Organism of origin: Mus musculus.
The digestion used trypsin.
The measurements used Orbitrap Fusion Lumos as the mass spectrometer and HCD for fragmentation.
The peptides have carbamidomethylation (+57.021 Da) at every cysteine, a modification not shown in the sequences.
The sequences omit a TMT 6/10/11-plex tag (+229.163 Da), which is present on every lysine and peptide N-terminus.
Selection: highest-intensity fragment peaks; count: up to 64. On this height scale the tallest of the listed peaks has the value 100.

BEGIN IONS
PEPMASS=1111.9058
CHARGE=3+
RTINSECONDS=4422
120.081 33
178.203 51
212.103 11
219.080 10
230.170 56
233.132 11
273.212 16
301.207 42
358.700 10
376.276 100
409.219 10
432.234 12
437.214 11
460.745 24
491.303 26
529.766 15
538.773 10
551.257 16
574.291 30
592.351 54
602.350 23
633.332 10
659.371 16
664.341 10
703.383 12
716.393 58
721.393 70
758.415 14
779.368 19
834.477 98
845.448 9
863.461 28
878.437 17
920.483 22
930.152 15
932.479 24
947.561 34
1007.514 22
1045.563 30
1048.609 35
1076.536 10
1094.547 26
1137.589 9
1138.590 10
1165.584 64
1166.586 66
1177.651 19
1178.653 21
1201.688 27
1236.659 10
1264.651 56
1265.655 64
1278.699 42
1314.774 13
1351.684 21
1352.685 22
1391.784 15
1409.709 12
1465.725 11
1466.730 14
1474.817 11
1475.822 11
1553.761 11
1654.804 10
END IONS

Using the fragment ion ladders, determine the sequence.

Neutral precursor mass: 3332.696 Da, from m/z 1111.9058 at charge 3+.

Reading the y ions from the C-terminus, with water plus a proton (19.018) as the start:
y1 376.276: +357.258 = K(+229.16)
y2 491.303: +115.027 = D
y3 592.351: +101.048 = T
y4 721.393: +129.042 = E
y5 834.477: +113.084 = L/I
y6 947.561: +113.084 = L/I
y7 1048.609: +101.048 = T
y8 1177.651: +129.042 = E
y9 1278.699: +101.048 = T
y10 1391.784: +113.085 = L/I
Subtracting the last y ion from MH+: 1941.92 = residues left unassigned

Reading the b ions from the N-terminus, with a proton (1.007) as the start:
b1 301.207: +300.200 = A with the terminal +229.16
b? 602.350: +301.143 = residues left unassigned
b? 659.371: +57.021 = G
b? 716.393: +57.022 = G
b? 863.461: +147.068 = F
b? 920.483: +57.022 = G
b? 1007.514: +87.031 = S
b? 1094.547: +87.033 = S
b? 1165.584: +71.037 = A
b? 1264.651: +99.067 = V
b? 1351.684: +87.033 = S
b? 1465.725: +114.041 = a mass that would fit N, or G + G

From b 1465.725, y 1391.784 and the neutral mass: 477.20 = residues left unassigned

Combined: A[301.143]GGFGSSAVS[114.041][477.20]LTETLLETDK. These steps give only the mass of each gap. Each L may be isoleucine.

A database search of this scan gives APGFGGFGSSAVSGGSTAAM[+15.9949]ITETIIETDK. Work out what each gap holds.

- PGF: calculated 301.143, observed 301.143
- GG: calculated 114.043, observed 114.041
- STAAM[+15.9949]: calculated 477.189, observed 477.20
Calculated mass 3332.685 Da; observed 3332.696 Da.

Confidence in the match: secure, 99%
Fragment matches: 120.08 (F immonium); 219.08 (int(AM[+15.9949])); 230.17 (intact tag); 273.21 (a(1)); 301.21 (b(1)); 376.28 (y(1)); 491.30 (y(2)); 592.35 (y(3)); 602.35 (b(4)); 659.37 (b(5)); 703.38 (y(4)-H2O); 716.39 (b(6)); 721.39 (y(4)); 834.48 (y(5)); 845.45 (b(7)-H2O); 863.46 (b(7)); 920.48 (b(8)); 947.56 (y(6)); 1007.51 (b(9)); 1048.61 (y(7)); 1076.54 (b(10)-H2O); 1094.55 (b(10)); 1137.59 (a(11)); 1138.59 (a(11) iso1); 1165.58 (b(11)); 1166.59 (b(11) iso1); 1177.65 (y(8)); 1178.65 (y(8) iso1); 1236.66 (a(12)); 1264.65 (b(12)); 1265.66 (b(12) iso1); 1278.70 (y(9)); 1351.68 (b(13)); 1352.69 (b(13) iso1); 1391.78 (y(10)); 1465.73 (b(15)); 1466.73 (b(15) iso1); 1474.82 (y(11)-CH4SO); 1475.82 (y(11)-CH4SO iso1)